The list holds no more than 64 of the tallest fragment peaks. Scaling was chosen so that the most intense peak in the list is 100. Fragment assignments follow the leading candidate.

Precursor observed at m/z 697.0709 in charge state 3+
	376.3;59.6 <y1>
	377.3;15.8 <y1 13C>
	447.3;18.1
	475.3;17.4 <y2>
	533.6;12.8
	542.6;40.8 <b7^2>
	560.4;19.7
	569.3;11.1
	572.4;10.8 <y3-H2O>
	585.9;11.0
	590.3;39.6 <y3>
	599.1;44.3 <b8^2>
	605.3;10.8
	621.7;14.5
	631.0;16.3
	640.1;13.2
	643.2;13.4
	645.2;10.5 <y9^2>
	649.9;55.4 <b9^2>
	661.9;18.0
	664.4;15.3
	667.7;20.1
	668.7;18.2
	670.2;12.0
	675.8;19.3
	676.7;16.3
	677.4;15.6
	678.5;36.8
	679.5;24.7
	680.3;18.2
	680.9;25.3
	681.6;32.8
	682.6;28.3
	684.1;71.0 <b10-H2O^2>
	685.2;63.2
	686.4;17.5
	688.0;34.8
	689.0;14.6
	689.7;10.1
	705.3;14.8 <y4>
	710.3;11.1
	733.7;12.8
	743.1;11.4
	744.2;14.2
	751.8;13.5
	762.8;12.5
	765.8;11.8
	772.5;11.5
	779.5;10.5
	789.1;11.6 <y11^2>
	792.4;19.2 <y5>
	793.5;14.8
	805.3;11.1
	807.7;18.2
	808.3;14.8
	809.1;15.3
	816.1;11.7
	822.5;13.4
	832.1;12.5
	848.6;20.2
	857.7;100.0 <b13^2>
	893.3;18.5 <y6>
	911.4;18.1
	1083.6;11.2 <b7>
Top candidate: (tmt)-SVPTWLK(ac)LTSDDVK(tmt) (high, 99%)
Modified residues: a TMT 6/10/11-plex tag on the N-terminus, acetylation on K7 and a TMT 6/10/11-plex tag on K14; Elemental formula: C90[13C]8H159N19[15N]2O28; Explained intensity: 39%; Backbone bonds with an ion: 9 of 13; Neutral mass: 2088.191 Da; Stretches of unproven order: S1-P3, T4-W5, L6-K7

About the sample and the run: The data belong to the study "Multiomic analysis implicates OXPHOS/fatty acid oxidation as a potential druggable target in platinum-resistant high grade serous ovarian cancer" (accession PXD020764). Species sampled: Homo sapiens. Recorded for this sample: material: cells; health: high grade serous ovarian cancer; extract: acetyl-lysine peptide enrichment (acetylome); multiplexed conditions: cell line pairs (platinum-sensitive and resistant), carboplatin 8 h, 24 h or vehicle, plus bridge channel. For digestion, trypsin was used. Which instrument and fragmentation? Orbitrap Fusion and CID. Fragment masses are of low resolution, good to about 0.5 m/z.